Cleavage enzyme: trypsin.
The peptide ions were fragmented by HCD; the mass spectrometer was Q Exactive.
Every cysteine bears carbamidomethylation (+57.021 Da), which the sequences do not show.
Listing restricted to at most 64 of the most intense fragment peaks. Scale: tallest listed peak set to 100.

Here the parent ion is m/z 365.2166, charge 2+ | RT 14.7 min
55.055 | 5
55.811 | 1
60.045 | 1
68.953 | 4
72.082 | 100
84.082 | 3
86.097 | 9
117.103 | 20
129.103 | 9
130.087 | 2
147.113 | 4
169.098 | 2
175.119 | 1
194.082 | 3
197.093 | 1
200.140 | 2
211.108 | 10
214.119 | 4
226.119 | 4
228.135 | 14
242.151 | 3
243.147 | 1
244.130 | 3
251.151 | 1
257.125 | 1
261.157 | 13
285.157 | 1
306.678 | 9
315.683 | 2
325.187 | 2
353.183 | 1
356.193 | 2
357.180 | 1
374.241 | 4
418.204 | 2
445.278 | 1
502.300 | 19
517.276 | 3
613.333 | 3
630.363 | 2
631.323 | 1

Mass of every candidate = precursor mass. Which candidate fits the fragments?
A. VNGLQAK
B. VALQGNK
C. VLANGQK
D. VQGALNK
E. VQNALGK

Answer D: VQGALNK.

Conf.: 99%
Identified fragments: V immonium (72.082), K-NH3 immonium (84.082), L/I immonium (86.097), y_1-H2O (129.103), y_1-NH3 (130.087), y_1 (147.113), a_2 (200.140), b_2-NH3 (211.108), b_2 (228.135), int(GAL) (242.151), y_2-H2O (243.147), y_2-NH3 (244.130), int(QGA) (257.125), y_2 (261.157), b_3 (285.157), y_6^2 (315.683), b_4 (356.193), y_3 (374.241), y_4 (445.278), y_5 (502.300), y_6-NH3 (613.333), y_6 (630.363)